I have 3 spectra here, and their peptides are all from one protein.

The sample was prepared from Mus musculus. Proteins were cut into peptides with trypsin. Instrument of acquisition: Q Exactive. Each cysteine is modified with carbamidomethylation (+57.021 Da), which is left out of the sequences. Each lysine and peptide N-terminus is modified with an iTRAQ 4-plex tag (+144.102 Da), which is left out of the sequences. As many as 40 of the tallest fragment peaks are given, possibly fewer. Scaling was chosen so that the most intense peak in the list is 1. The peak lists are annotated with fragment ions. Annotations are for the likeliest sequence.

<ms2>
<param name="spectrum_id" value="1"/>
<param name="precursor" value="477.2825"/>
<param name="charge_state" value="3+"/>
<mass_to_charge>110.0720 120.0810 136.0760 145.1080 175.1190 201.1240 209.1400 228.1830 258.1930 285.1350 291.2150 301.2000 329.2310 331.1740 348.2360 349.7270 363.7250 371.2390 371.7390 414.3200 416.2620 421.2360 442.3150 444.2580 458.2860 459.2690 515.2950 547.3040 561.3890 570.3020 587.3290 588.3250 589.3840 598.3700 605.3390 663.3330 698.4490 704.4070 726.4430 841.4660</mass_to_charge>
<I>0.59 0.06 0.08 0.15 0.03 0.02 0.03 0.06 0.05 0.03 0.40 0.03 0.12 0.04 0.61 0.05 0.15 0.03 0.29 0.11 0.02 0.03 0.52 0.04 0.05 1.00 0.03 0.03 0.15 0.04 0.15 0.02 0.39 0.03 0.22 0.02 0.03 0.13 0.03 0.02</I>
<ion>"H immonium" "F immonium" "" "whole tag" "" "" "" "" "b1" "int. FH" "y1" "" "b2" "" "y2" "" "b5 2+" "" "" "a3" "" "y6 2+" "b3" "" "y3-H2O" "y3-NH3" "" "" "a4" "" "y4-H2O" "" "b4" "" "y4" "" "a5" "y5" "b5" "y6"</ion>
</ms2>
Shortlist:
1. LALFHVEQGK | 99%

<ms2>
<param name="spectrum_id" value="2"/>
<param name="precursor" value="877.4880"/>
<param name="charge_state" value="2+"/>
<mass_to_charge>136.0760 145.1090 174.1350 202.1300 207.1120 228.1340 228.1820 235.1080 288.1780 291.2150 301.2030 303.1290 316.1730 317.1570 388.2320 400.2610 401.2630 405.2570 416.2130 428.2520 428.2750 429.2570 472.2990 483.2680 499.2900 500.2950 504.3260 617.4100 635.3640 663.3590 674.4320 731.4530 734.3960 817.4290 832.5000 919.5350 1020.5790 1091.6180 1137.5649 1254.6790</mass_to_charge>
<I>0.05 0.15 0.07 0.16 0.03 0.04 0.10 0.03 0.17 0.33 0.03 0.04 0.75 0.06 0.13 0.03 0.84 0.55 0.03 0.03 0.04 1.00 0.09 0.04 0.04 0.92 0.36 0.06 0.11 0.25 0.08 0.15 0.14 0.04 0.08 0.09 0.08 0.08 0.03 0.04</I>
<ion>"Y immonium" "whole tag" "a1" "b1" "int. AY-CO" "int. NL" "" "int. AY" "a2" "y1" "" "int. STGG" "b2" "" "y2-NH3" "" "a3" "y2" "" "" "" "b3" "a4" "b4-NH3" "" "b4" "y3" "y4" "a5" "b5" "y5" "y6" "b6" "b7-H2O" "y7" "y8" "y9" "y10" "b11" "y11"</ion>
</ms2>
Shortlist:
1. GNLAYATSTGGIVNK | 99%

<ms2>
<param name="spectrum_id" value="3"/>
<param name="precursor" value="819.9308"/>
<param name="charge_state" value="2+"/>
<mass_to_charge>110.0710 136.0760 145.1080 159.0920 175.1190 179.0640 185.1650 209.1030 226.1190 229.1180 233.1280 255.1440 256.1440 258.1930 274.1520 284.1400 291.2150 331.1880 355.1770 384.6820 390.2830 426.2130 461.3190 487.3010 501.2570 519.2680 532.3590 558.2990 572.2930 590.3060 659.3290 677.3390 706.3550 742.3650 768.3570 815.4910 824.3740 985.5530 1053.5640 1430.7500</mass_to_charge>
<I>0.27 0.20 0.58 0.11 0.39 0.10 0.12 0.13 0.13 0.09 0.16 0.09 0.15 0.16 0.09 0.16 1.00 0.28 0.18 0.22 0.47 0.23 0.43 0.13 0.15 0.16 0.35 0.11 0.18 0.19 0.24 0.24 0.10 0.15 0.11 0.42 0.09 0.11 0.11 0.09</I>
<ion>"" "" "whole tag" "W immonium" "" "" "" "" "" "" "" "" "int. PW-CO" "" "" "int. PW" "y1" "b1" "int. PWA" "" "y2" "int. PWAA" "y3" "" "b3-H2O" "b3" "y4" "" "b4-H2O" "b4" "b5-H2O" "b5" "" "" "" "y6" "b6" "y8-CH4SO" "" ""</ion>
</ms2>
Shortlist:
1. WTSASM[Oxidation]PWAAVK | 99%

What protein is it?
Isoaspartyl peptidase/L-asparaginase (Asrgl1, Q8C0M9).

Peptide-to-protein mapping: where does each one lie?
GNLAYATSTGGIVNK (195-209), LALFHVEQGK (250-259), WTSASMPWAAVK (295-306).

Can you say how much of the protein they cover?
The protein has 326 residues and they cover 37 of them (11%).